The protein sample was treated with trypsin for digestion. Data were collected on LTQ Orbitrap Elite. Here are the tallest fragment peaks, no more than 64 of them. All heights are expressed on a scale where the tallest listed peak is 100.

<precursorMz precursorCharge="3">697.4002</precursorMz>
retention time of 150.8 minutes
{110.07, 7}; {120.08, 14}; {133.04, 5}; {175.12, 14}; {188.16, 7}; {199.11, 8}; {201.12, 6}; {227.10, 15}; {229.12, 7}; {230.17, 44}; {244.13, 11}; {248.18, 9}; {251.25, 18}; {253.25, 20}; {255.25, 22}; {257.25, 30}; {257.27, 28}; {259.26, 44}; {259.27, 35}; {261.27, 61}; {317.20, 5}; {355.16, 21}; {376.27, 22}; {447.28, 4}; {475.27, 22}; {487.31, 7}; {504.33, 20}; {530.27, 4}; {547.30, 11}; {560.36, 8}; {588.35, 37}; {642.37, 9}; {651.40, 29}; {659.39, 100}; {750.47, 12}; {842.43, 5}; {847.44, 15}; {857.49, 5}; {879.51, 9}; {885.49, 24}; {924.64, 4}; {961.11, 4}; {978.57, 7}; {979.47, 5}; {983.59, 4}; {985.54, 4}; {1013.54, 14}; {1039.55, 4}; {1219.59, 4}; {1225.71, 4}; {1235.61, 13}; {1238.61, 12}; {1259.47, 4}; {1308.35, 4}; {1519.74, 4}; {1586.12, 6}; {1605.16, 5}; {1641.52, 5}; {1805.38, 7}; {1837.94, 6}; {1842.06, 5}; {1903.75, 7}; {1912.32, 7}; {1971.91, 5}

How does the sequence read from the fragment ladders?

The 3+ precursor ion, m/z 697.4002, has neutral mass 2089.179 Da.

From the C-terminus, the y series, with water plus one proton (19.018) as its origin:
y1 376.27: +357.25 = K(+229.16)
y2 504.33: +128.06 = Q
y3 651.40: +147.07 = F
y4 750.47: +99.07 = V
y5 879.51: +129.04 = E
y6 978.57: +99.06 = V
MH+ minus the last y ion: 1111.62 = a gap, not read here

b series, N-terminal end first, starting from the mass of a proton (1.007):
b1 317.20: +316.19 = S with the terminal +229.16
b3 475.27: +158.07 = tentatively A + S, or G + T, order unknown
b4 588.35: +113.08 = L/I
b5 659.39: +71.04 = A
b7 885.49: +226.10 = tentatively E + P, order unknown
b8 1013.54: +128.05 = Q

Between the cleavages of b 1013.54 and y 978.57, by the precursor mass: 99.08 = V

These singly charged ions give only part of the sequence: [+229.1629]-S[158.07]LA[226.10]QVVEVFQK[+229.1629]. Leu and Ile weigh the same, so both are written L.

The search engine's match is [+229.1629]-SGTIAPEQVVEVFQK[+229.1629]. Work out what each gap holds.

GT weighs 158.069, for the gap of 158.07.
PE weighs 226.095, for the gap of 226.10.
Peptide mass: 2089.183 Da (calculated).

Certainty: confident, 99%
Fragment ions:
120.08: Imm-F
230.17: tag ion
317.20: b1
355.16: internal-PEQ
376.27: y1
447.28: a3
475.27: b3
487.31: y2-NH3
504.33: y2
560.36: a4
588.35: b4
651.40: y3
659.39: b5
750.47: y4
857.49: a7
879.51: y5
885.49: b7
978.57: y6
1013.54: b8